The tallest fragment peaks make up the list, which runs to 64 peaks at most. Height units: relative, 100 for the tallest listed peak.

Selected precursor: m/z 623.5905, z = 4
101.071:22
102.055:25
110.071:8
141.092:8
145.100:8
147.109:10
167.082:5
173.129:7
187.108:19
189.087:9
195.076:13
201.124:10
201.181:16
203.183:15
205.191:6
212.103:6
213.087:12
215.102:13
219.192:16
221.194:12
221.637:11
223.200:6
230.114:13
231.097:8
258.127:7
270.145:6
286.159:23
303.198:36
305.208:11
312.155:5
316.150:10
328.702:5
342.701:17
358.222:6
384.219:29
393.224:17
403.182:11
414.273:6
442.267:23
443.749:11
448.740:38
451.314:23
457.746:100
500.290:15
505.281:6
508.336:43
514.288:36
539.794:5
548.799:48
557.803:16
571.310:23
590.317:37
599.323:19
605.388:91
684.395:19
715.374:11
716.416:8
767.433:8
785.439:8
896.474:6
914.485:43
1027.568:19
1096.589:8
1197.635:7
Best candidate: (+304.21)-HELTEISTVDVETQPGK(+304.21)
Probability correct: 0.99
Alternatives: none in contention
Modifications: an iTRAQ 8-plex tag on the N-terminus and an iTRAQ 8-plex tag on K17
Molecular formula: C94[13C]14H179N27[15N]2O37
Mass error: -3.9 ppm
Share of listed intensity explained: 81%
Bonds covered: 11 of 16
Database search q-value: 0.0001
Protein match: AHNAK nucleoprotein (AHNAK, A0A452EQJ4)
Neutral mass: 2490.333 Da
Order not shown by the fragments: T8-D10, V11-Q14
Peak identities: 451.314: y1, 508.336: y2, 605.388: y3, 303.198: y3²⁺, 442.267: b1, 221.637: b1²⁺, 571.310: b2, 286.159: b2²⁺, 684.395: b3, 342.701: b3²⁺, 785.439: b4, 393.224: b4²⁺, 914.485: b5, 457.746: b5²⁺, 1027.568: b6, 514.288: b6²⁺, 557.803: b7²⁺, 715.374: b10²⁺, 716.416: y4-NH3, 767.433: b4-H2O, 384.219: b4-H2O²⁺, 896.474: b5-H2O, 448.740: b5-H2O²⁺, 505.281: b6-H2O²⁺, 1096.589: b7-H2O, 548.799: b7-H2O²⁺, 1197.635: b8-H2O, 599.323: b8-H2O²⁺, 414.273: a1, 173.129: IS-CO internal, 187.108: VD-CO internal, 189.087: ST internal, 201.124: IS internal, 212.103: TQ-H2O internal, 213.087: TE-H2O internal, 215.102: VD internal, 230.114: TQ internal, 231.097: TE internal, 316.150: TVD internal, 403.182: STVD internal, 101.071: imm Q, 102.055: imm E, 110.071: imm H, 305.208: tag ion

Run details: The specimen is from Capra hircus. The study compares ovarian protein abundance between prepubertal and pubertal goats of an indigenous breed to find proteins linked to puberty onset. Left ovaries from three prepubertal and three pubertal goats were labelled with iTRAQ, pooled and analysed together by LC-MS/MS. Conditions of this sample: strain: Anhui white goat; material: ovary; itraq mix: prepubertal and pubertal ovaries. Protein digestion was performed with trypsin. Source instrument: Q Exactive HF.